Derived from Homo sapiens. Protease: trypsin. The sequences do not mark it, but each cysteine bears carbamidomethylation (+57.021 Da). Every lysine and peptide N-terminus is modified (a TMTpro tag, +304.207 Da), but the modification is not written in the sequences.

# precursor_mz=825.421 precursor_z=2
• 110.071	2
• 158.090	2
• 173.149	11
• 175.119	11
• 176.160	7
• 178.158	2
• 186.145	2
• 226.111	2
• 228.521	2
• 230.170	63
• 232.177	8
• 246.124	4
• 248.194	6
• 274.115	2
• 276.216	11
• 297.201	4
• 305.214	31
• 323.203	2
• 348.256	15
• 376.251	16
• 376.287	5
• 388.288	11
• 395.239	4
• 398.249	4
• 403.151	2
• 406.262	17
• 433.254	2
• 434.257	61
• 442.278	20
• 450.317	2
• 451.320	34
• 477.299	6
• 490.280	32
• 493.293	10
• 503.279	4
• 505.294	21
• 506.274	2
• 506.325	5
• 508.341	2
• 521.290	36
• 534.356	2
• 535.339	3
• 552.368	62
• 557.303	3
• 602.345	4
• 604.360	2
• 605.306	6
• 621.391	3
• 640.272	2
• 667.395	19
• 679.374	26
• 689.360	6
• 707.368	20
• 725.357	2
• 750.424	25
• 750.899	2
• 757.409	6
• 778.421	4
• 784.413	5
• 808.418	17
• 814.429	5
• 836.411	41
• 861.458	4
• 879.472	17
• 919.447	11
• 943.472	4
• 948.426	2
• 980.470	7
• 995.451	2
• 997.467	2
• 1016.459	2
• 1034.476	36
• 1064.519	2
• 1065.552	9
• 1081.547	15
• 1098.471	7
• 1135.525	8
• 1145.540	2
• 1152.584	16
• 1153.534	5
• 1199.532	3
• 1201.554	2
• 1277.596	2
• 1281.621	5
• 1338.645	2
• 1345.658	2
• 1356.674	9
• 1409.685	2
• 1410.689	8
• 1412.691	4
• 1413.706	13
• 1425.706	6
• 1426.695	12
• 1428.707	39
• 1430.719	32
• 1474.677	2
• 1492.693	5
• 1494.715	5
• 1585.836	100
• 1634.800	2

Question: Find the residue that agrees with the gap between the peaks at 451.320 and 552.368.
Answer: The match is threonine (T): gap 101.048, residue mass 101.048.

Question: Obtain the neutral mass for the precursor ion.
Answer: Computed: 1648.827 Da. Method: (m/z − 1.00728) × 2.

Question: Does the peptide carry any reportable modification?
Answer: Affirmative: oxidation on M5.

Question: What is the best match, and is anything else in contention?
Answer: ESWEM(+15.99)DTK
Conf.: 99%
Runners-up: nothing close

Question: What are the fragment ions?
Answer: 305.21 (cleaved tag) | 406.26 (a1) | 434.26 (b1) | 451.32 (y1) | 493.29 (a2) | 503.28 (b2-H2O) | 521.29 (b2) | 534.36 (y2-H2O) | 535.34 (y2-NH3) | 552.37 (y2) | 667.40 (y3) | 679.37 (a3) | 689.36 (b3-H2O) | 707.37 (b3) | 808.42 (a4) | 814.43 (y4) | 836.41 (b4) | 879.47 (y5-CH4SO) | 919.45 (b5-CH4SO) | 943.47 (y5) | 1034.48 (b6-CH4SO) | 1065.55 (y6-CH4SO) | 1098.47 (b6) | 1135.53 (b7-CH4SO) | 1152.58 (y7-CH4SO)

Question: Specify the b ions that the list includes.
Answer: b1, b2, b3, b4 and b6.

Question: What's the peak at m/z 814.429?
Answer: Identity of m/z 814.429: y4 - the last 4 residues (MDTK), charge 1+.